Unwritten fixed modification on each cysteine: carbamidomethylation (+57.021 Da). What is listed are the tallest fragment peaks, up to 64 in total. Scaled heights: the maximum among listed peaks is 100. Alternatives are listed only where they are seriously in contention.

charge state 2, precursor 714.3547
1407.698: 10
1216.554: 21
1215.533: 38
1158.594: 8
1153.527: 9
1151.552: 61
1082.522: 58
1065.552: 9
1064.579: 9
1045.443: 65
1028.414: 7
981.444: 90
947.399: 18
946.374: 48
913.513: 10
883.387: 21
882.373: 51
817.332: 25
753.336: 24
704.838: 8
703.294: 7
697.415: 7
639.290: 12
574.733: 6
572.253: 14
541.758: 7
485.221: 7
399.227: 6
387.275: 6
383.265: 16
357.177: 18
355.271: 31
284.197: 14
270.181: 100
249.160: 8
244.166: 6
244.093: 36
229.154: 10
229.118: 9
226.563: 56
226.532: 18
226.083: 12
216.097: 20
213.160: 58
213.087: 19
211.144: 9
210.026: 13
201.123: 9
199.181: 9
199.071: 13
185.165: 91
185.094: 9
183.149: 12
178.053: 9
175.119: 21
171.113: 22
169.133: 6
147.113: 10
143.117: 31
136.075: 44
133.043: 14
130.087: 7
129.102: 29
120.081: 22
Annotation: 270.18: b3, 185.17: a2, 981.44: y8-CH4SO, 1045.44: y8, 1151.55: y10-CH4SO, 213.16: b2, 882.37: y7-CH4SO, 946.37: y7, 136.08: Y immonium, 355.27: a4, 817.33: y6, 753.34: y6-CH4SO, 175.12: y1, 383.27: b4, 572.25: y4, 284.20: internal LGI, 639.29: y5-CH4SO, 485.22: y3, 703.29: y5, 1028.41: y8-NH3, 399.23: internal GIVE
Best candidate: VLGIVENMSYM[Oxidation]R, probability 98%
Elemental formula: C61H102N16O19S2
Mass error: -0.0 ppm
Explained intensity: 54%
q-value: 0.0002
Protein match: Iron-sulfur cluster carrier protein (Ferpe_0461, H9UAQ7)
Organism: Fervidobacterium pennivorans
Precursor neutral mass: 1426.695 Da
Residues the ladder does not order: V1-L2, Y10-M11

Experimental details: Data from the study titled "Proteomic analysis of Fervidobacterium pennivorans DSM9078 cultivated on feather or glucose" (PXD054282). The biological source of the sample is Fervidobacterium pennivorans DSM 9078. Conditions of this sample: strain: DSM 9078; genome: CP003260. For digestion, trypsin was used. Acquisition was done on Orbitrap Exploris 480.